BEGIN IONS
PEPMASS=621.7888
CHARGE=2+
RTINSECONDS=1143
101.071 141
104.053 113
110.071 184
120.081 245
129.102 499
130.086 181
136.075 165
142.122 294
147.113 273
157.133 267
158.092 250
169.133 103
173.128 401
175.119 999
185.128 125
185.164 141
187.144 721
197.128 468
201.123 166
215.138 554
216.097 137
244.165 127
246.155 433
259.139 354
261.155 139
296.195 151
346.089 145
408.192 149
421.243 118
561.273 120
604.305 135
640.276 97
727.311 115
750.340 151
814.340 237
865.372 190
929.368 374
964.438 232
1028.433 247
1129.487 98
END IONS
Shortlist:
1. ITVDSSTMM(ox)NK, probability 0.85
2. ITVDSSTM(ox)MNK, probability 0.10
Too few site-determining ions to place the modification firmly.
Mods: oxidation on M9
Monoisotopic mass: 1241.5632 Da
Precursor error: -0.1 ppm
Bonds covered: 9 of 10
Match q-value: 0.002
Neutral mass: 1241.563 Da
Marked peaks for the first candidate:
y1 147.11
y2 261.16
y3 408.19
y5 640.28
y6 727.31
y7 814.34
y8 929.37
y9 1028.43
y10 1129.49
b2 215.14
y1-H2O 129.10
y1-NH3 130.09
y7-CH4SO 750.34
y8-CH4SO 865.37
y9-CH4SO 964.44
b2-H2O 197.13
b3-H2O 296.20
a2 187.14
M immonium 104.05

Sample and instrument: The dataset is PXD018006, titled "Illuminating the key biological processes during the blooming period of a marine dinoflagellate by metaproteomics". Source organism: Prorocentrum donghaiense. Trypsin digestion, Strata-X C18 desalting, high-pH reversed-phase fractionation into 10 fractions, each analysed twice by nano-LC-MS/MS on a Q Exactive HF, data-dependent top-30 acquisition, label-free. Conditions of this sample: material: cells (field phytoplankton); setting: coastal sea, dinoflagellate bloom area; extract: tryptic peptides, high-pH reversed-phase fraction. Protease used: trypsin. Precursors were fragmented using HCD; instrument: Q Exactive HF.